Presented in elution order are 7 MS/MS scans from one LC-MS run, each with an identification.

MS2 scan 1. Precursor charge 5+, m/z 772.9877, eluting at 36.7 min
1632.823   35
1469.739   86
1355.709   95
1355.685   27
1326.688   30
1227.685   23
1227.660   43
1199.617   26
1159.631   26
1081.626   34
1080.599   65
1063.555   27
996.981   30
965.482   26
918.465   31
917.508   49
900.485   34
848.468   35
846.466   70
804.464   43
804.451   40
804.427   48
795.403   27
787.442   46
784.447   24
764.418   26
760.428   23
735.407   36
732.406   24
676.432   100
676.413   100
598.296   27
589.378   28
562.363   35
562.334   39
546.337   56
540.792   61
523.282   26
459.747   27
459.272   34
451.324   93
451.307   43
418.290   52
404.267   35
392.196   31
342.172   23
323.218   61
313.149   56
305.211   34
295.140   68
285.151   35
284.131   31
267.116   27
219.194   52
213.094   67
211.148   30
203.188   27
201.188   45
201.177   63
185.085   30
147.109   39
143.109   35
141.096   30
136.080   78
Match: [iTRAQ8plex]-VREDLYFQNYMNDPDAPGGTPIMQQPQK[iTRAQ8plex]
Posterior probability: 0.90
Share of listed intensity explained: 26%
Measured neutral mass: 3859.902 Da
Residues whose order the peaks leave open: V1-D4, N9-Y10, M11-D13, P14-Q25, P26-Q27
Identified fragments:
ion	m/z
y1	451.32
y3	676.43
b4	804.45
b5(2+)	459.27
b6	1080.60
b7	1227.66
b8	1355.71
b10	1632.82
b13(2+)	996.98
y7-NH3	1159.63
y12-H2O(2+)	784.45
b6-NH3	1063.56
internal-PGGT	313.15
tag ion	305.21

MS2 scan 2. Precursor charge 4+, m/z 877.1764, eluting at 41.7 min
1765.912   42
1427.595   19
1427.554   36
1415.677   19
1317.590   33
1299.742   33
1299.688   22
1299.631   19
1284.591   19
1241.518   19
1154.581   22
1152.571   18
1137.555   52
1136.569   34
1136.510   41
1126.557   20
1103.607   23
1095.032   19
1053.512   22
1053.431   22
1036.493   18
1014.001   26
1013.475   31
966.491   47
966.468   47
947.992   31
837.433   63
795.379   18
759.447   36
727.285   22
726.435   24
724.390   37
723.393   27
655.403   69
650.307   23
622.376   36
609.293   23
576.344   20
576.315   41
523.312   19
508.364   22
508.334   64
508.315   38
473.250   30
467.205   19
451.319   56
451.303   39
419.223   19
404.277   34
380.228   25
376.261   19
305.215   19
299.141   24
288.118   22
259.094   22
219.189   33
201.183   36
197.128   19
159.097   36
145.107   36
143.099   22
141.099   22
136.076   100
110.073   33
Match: [iTRAQ8plex]-VGDFNESTYYMEGNTGHPVFETAFGK[iTRAQ8plex]
Posterior probability: 0.99
Share of listed intensity explained: 43%
Protein: Beta-ureidopropionase (Ahy_A03g011825, A0A445DRU5)
Species: Arachis hypogaea
Measured neutral mass: 3504.676 Da
Residues whose order the peaks leave open: G2-F4, Y10-M11, G13-H17, P18-V19, F20-T22
Identified fragments:
ion	m/z
y1	451.32
y2	508.33
y3	655.40
y4	726.44
y7	1103.61
y9	1299.74
y14	1765.91
y15(2+)	947.99
y17(2+)	1095.03
b1	404.28
b4	723.39
b5	837.43
b6	966.49
b7	1053.51
b8	1154.58
b7-NH3	1036.49
b8-H2O	1136.57
b8-NH3	1137.56
b9-H2O	1299.63
internal-PV	197.13
imm. H	110.07
imm. Y	136.08

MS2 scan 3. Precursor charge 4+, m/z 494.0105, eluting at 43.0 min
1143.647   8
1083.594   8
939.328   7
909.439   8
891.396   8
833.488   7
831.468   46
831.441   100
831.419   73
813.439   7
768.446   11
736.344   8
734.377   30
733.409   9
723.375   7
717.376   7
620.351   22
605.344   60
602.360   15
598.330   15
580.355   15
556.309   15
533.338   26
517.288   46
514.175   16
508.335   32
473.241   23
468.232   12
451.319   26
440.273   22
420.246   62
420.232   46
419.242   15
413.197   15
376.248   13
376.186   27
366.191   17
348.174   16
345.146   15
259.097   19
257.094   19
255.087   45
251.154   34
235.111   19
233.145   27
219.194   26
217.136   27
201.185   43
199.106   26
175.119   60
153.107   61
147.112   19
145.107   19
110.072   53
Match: [iTRAQ8plex]-DPFLDLHPEVSMLR
Posterior probability: 0.99
Share of listed intensity explained: 34%
Measured neutral mass: 1972.013 Da
Residues whose order the peaks leave open: F3-H7, V10-S11, M12-L13
Identified fragments:
ion	m/z
y1	175.12
y3	419.24
y5	605.34
y6	734.38
y7	831.44
b1	420.25
b2	517.29
y7-H2O	813.44
internal-FLD	376.19
internal-PFLD	473.24
imm. H	110.07

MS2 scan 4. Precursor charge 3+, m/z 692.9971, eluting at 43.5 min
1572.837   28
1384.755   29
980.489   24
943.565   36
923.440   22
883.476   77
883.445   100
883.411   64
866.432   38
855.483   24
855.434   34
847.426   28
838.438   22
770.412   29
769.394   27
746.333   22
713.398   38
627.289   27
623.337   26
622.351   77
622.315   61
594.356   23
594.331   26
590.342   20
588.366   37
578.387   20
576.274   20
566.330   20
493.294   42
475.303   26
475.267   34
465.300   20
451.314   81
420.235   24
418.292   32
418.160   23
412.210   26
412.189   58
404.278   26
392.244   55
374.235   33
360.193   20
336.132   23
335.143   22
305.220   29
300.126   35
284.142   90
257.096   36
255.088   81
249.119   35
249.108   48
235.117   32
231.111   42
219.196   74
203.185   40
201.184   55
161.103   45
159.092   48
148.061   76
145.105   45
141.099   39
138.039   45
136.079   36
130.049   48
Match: [iTRAQ8plex]-STEFNPWQYGNLSTE
Posterior probability: 0.98
Share of listed intensity explained: 22%
Protein: Oxysterol-binding protein (Ahy_B03g068376, A0A445A9I3)
Species: Arachis hypogaea
Measured neutral mass: 2075.969 Da
Residues whose order the peaks leave open: E3-F4, W7-S13
Identified fragments:
ion	m/z
y1	148.06
y2	249.11
b1	392.24
b2	493.29
b4	769.39
b5	883.45
b6	980.49
y1-H2O	130.05
b5-NH3	866.43
a2	465.30
a3	594.33
imm. W	159.09

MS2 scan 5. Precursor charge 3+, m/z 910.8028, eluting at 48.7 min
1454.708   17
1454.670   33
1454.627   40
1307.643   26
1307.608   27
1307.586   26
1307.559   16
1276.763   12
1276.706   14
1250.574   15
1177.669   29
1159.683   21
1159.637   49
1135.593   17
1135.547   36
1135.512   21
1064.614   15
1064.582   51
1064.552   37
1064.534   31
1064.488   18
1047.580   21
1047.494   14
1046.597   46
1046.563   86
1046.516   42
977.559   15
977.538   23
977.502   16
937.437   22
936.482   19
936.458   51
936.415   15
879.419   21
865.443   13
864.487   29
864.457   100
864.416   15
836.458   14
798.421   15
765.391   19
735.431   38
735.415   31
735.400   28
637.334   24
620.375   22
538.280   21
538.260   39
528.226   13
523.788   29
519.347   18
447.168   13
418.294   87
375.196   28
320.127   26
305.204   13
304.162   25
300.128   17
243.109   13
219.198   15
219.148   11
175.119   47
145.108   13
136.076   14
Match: [iTRAQ8plex]-ITTDEISIVFGDAQGNQVYAER
Posterior probability: 0.99
Share of listed intensity explained: 57%
Measured neutral mass: 2729.387 Da
Residues whose order the peaks leave open: T3-D4, A13-Q14
Identified fragments:
ion	m/z
y1	175.12
y2	304.16
y3	375.20
y4	538.26
y5	637.33
y6	765.39
y7	879.42
y8	936.46
y10	1135.55
y11	1250.57
y12	1307.61
y13	1454.67
b1	418.29
b2	519.35
b4	735.42
b5	864.46
b6	977.54
b7	1064.58
b8	1177.67
b9	1276.71
y9-H2O	1046.52
y9-NH3	1047.49
b7-H2O	1046.56
b8-H2O	1159.64
internal-NQ	243.11
internal-QGN	300.13
internal-FGD	320.13
imm. Y	136.08

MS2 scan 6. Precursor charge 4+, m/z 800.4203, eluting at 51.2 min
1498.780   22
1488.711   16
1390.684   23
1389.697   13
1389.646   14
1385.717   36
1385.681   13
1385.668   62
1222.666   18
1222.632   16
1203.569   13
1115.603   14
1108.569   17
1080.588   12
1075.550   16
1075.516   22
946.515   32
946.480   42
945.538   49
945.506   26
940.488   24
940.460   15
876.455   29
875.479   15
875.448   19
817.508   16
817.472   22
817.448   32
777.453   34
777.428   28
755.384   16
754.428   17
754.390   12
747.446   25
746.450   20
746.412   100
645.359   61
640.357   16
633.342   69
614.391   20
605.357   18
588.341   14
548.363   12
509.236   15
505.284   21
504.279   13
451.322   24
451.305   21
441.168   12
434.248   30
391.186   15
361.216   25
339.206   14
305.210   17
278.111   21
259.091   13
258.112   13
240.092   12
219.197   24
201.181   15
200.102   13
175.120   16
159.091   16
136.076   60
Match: [iTRAQ8plex]-EAQLAQYNYILVVGEQEAETGQVSVR
Posterior probability: 0.99
Share of listed intensity explained: 51%
Measured neutral mass: 3197.652 Da
Residues whose order the peaks leave open: L4-A5, L11-V12, G14-E15, Q22-V23, S24-V25
Identified fragments:
ion	m/z
y1	175.12
y3	361.22
y5	588.34
y6	645.36
y7	746.41
y8	875.45
y9	946.48
y10	1075.55
y11	1203.57
y13	1389.65
y14	1488.71
b1	434.25
b2	505.28
b3	633.34
b5	817.47
b6	945.54
b7	1108.57
b8	1222.63
b9	1385.72
b10	1498.78
a3	605.36
a7	1080.59
internal-AQ	200.10
internal-YN	278.11
internal-NYIL	504.28
imm. Y	136.08
tag ion	305.21

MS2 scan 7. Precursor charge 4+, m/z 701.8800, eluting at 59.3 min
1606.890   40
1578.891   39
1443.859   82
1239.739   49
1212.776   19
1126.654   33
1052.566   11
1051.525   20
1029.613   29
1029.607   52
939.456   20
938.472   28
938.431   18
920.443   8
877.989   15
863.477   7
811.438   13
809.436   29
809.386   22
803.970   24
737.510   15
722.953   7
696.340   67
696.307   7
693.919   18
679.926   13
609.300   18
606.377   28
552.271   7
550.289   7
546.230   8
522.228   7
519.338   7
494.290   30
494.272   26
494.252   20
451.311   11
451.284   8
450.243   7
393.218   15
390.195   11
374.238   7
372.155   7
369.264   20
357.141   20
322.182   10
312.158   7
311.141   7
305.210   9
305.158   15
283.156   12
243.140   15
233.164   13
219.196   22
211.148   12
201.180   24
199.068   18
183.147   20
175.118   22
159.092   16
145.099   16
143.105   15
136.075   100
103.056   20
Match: [iTRAQ8plex]-K[iTRAQ8plex]YEPLFGYFIELSDTAFR
Posterior probability: 0.99
Share of listed intensity explained: 49%
Measured neutral mass: 2803.491 Da
Residues whose order the peaks leave open: Y2-E3, E11-L12
Identified fragments:
ion	m/z
y1	175.12
y2	322.18
y3	393.22
y4	494.27
y5	609.30
y5(2+)	305.16
y6	696.34
y8	938.47
y9	1051.53
b1	737.51
b1(2+)	369.26
b3	1029.61
b4	1126.65
b5	1239.74
b6(2+)	693.92
b7	1443.86
b8	1606.89
b8(2+)	803.97
y8-H2O	920.44
internal-YF	311.14
imm. Y	136.08
tag ion	305.21

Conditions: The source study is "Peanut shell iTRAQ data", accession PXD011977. This one is from Arachis hypogaea. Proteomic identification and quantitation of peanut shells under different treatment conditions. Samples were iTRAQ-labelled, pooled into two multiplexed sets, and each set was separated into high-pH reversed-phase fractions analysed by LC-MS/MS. Recorded for this sample: run type: fraction series; material: shell; extract: high-pH reversed-phase peptide fraction; itraq channels: mixed treatment conditions. Proteolysis: trypsin. What were the spectra measured on? TripleTOF 5600.